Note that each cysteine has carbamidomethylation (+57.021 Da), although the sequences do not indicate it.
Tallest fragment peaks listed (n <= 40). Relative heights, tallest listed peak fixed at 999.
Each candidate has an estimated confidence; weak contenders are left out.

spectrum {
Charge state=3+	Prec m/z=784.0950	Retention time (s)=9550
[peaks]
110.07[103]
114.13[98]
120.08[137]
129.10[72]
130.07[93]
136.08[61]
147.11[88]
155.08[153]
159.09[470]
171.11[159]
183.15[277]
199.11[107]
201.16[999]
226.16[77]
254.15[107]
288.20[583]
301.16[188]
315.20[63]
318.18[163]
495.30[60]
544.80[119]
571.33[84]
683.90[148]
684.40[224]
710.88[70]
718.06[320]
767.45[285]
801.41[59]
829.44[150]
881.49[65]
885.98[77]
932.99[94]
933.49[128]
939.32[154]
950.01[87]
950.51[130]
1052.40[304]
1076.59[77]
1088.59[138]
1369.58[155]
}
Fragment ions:
- y2 +LR, 288.20
- y5 +PAD, 571.33
- y7 +PV, 767.45
- y10 +PSH, 1088.59
- y10++, 544.80
- y17++, 829.44
- y18++ +L, 885.98
- y20++ +GA, 950.01
- y23++ +PGV, 1076.59
- y23+++, 718.06
- b2 +PT, 199.11
- b20-H2O++, 881.49
- a2, 171.11
- int PGV, 254.15
- int PGVGAL, 495.30
- H immonium, 110.07
- y20++ 13C, 950.51
Interpretation: PTPGVGALGAALDAAPSHPVPADLR
Certainty: 90%
Other candidates: n/a
Modified residues: none; Theoretical neutral mass: 2349.2441 Da; Error: +8.1 ppm; Bond coverage: 8 of 24; Protein: Long-chain fatty acid transport protein 5 (SLC27A5, Q9Y2P5); Location: 257-281; Stretches of unproven order: P1-T2, P3-V5, G6-A7, G9-A15, P16-H18, P19-V20, P21-D23, L24-R25

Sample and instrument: The sample was sourced from Homo sapiens. Sample details: method: Q Exactive, LC-MS/MS. The experiment used HCD for fragmentation.